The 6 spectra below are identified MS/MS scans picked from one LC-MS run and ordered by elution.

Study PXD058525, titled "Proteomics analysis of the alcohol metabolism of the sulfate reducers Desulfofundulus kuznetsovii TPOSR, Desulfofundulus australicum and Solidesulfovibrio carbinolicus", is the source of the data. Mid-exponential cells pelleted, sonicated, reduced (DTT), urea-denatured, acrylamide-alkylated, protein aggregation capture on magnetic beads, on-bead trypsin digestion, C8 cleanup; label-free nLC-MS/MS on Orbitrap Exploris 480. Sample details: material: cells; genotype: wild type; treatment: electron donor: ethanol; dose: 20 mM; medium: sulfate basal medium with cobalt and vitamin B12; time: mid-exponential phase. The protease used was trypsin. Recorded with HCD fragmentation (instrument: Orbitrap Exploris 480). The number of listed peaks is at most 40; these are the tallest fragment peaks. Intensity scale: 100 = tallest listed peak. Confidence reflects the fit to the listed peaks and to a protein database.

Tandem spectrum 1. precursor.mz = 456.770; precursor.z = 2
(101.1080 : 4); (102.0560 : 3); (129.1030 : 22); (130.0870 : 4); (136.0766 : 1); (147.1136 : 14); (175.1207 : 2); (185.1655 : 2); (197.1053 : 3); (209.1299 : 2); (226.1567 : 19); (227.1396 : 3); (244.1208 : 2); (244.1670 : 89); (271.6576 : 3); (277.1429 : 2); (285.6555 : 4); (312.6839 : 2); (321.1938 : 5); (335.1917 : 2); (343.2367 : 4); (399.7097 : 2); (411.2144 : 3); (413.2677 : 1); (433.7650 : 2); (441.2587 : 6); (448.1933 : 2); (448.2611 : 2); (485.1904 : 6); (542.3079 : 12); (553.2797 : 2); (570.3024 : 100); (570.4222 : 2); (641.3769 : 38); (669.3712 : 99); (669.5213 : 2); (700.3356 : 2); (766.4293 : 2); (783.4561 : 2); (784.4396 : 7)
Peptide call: GRLNEVPK - firm, 99%
Fragment ions: 147.1136 y1, 244.1670 y2, 343.2367 y3, 441.2587 b4, 570.3024 b5, 285.6555 b5++, 669.3712 b6, 335.1917 b6++, 766.4293 b7, 129.1030 y1-H2O, 130.0870 y1-NH3, 226.1567 y2-H2O, 227.1396 y2-NH3, 197.1053 b2-NH3, 553.2797 b5-NH3, 277.1429 b5-NH3++, 413.2677 a4, 542.3079 a5, 641.3769 a6, 448.2611 precursor-NH3++, 101.1080 imm(K), 102.0560 imm(E)

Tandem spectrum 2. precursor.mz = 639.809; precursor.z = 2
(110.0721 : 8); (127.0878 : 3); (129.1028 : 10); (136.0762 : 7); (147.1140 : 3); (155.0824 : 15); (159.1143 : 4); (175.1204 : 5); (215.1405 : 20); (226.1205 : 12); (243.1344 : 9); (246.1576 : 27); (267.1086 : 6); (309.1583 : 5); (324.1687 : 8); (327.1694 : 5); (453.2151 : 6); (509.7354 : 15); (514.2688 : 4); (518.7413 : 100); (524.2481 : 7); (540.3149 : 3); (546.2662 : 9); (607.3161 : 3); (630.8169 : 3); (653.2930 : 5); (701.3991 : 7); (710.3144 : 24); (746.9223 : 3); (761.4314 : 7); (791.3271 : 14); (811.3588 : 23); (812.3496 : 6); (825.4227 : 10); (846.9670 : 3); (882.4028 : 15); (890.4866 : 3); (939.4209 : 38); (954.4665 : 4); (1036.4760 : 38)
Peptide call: LEPGATGEYDAR - good, 90%
Fragment ions: 175.1204 y1, 246.1576 y2, 524.2481 y4, 653.2930 y5, 710.3144 y6, 811.3588 y7, 882.4028 y8, 939.4209 y9, 1036.4760 y10, 518.7413 y10++, 243.1344 b2, 509.7354 y10-H2O++, 215.1405 a2, 127.0878 int(PG-CO), 155.0824 int(PG), 226.1205 int(PGA), 327.1694 int(PGAT), 136.0762 imm(Y)
Likely co-fragmented peptide: SVHEPM[Oxidation]YTGLK, charge 2, m/z 639.32; its peaks: 147.1140 y1, 324.1687 b3, 453.2151 b4, 825.4227 y7, 954.4665 y8

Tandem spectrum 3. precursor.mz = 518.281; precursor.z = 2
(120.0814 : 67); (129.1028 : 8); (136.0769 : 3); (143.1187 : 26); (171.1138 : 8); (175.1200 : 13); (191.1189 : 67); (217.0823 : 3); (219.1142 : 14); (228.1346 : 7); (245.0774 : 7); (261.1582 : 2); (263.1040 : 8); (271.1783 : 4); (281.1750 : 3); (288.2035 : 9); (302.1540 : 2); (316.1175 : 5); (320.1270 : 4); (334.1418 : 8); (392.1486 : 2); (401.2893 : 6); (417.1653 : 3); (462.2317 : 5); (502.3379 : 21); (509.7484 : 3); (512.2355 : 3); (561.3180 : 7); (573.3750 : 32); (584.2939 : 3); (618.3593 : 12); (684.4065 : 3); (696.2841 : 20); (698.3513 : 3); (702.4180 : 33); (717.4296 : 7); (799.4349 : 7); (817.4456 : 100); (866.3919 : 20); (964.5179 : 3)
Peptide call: AFDEATILR - firm, 99%
Fragment ions: 175.1200 y1, 288.2035 y2, 401.2893 y3, 502.3379 y4, 573.3750 y5, 702.4180 y6, 817.4456 y7, 964.5179 y8, 219.1142 b2, 334.1418 b3, 271.1783 y2-NH3, 684.4065 y6-H2O, 799.4349 y7-H2O, 191.1189 a2, 217.0823 int(DE-CO), 245.0774 int(DE), 263.1040 int(FD), 316.1175 int(DEA), 392.1486 int(FDE), 417.1653 int(DEAT), 120.0814 imm(F)

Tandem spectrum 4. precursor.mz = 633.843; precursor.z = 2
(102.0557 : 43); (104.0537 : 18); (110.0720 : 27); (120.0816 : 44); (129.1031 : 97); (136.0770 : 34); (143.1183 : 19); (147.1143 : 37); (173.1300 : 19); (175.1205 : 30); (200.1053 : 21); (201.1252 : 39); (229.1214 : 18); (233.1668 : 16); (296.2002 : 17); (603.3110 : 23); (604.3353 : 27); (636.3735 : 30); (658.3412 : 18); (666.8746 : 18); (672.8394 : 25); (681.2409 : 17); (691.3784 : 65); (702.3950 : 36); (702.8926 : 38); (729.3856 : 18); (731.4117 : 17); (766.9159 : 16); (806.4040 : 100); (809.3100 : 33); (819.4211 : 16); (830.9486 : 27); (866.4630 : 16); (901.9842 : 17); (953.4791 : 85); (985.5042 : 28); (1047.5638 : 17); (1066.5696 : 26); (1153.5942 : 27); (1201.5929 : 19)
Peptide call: LSLFDSGSSVVR - firm, 99%
Fragment ions: 175.1205 y1, 691.3784 y7, 806.4040 y8, 953.4791 y9, 1066.5696 y10, 1153.5942 y11, 201.1252 b2, 296.2002 b3-H2O, 173.1300 a2, 120.0816 imm(F)

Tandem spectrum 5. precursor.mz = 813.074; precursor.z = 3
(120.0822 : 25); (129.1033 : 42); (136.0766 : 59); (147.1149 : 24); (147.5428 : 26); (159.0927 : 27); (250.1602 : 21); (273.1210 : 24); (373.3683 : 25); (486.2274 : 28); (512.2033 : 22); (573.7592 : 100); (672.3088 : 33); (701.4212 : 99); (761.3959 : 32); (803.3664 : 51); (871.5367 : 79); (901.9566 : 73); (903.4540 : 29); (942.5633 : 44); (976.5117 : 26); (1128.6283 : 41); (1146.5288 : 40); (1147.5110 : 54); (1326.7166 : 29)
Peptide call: RDVDWMSANAYDAAGIVAEAIAK - good, 90%
Fragment ions: 147.1149 y1, 701.4212 y7, 871.5367 y9, 942.5633 y10, 1128.6283 y12, 486.2274 b4, 672.3088 b5, 803.3664 b6, 573.7592 b10++, 129.1033 y1-H2O, 273.1210 int(SAN), 136.0766 imm(Y), 159.0927 imm(W)

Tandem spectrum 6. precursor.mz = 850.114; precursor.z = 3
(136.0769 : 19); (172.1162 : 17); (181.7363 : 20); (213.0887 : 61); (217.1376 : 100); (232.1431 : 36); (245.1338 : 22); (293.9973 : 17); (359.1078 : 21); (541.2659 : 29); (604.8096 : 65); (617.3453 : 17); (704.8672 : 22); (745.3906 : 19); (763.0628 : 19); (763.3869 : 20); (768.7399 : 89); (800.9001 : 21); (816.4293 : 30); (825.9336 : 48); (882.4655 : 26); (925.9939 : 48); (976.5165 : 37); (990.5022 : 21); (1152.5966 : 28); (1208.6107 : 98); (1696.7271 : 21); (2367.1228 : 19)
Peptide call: MLPDIQSLLESLPSHAALLDGDGR - good, 90%
Fragment ions: 232.1431 y2, 745.3906 y7, 816.4293 y8, 1208.6107 y12, 604.8096 y12++, 704.8672 y14++, 825.9336 y16++, 882.4655 y17++, 925.9939 y18++, 1152.5966 y22++, 768.7399 y22+++, 245.1338 b2, 217.1376 a2, 213.0887 int(PD), 541.2659 int(PDIQS)